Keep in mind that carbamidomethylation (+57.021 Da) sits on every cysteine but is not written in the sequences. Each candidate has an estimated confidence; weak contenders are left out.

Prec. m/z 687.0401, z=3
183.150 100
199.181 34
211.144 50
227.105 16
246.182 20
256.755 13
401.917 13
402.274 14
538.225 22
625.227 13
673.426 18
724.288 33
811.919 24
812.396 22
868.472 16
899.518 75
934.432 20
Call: LIPIVGDEHADPELGTGVVK [strong, 90%]
Calculated monoisotopic mass: 2058.0997 Da
Mass error: -0.6 ppm
Matched intensity: 37%
Protein: Valine--tRNA ligase (valS, Q97S45)
Position in protein: 255-274
Precursor neutral mass: 2058.098 Da
Residues the ladder does not order: L1-I4, V5-D11, P12-E13, L14-T16, G17-V18, V19-K20
Annotated peaks: 246.182 y2; 402.274 y4; 673.426 y7; 899.518 y9; 811.919 y16 2+; 199.181 a2

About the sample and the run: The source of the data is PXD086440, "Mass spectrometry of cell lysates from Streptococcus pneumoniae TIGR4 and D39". Species in the dataset: Streptococcus pneumoniae TIGR4 and Streptococcus pneumoniae D39. Recorded for this sample: strain: TIGR4; genotype: wild type; material: cell lysate; extract: size-exclusion fractions 4-5, >10 kDa, SDS-PAGE band. Digestion was done with trypsin. The instrument was Q Exactive HF.